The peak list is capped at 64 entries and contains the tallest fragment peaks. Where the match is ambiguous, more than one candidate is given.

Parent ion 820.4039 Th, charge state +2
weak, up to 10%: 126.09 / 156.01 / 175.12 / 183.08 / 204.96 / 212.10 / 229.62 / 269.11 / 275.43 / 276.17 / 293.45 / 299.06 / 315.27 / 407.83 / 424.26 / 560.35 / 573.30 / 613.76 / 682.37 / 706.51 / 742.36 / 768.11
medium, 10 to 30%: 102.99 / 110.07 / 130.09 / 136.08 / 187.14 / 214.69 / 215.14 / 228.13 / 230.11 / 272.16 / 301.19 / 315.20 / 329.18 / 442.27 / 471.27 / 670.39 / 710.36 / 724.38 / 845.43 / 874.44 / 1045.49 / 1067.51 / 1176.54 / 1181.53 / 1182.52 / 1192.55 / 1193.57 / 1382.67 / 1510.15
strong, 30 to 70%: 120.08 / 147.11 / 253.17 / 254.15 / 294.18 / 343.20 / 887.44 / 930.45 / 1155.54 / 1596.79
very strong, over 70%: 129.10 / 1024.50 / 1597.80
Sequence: LTGAVMHYGN[Deamidated]MK[Acetyl]FK [90%]
Modified residues: deamidation on N10 and acetylation on K12 | Formula: C74H114N18O20S2 | Neutral mass: 1638.793 Da | Order not shown by the fragments: L1-T2, Y8-G9, N10-K12
Ions assigned:
ion	m/z
Imm-H	110.07
Imm-F	120.08
Imm-K(ac)-NH3	126.09
y1-H2O	129.10
y1-NH3	130.09
Imm-Y	136.08
y1	147.11
a2	187.14
internal-TGA-H2O	212.10
b2	215.14
internal-GAV	228.13
internal-TGA	230.11
b3-H2O	254.15
b3	272.16
y2-H2O	276.17
y2	294.18
a4	315.20
internal-TGAV	329.18
b4	343.20
b5-H2O	424.26
b5	442.27
b6	573.30
a7	682.37
b7	710.36
b9	930.45
y8	1067.51

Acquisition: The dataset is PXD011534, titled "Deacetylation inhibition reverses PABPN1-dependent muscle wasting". Biological source: Mus musculus. Sample conditions: genotype: PABPN1 knockdown (shRNA); extract: acetyl-lysine peptide enrichment. Protease used: trypsin. The instrument was Q Exactive.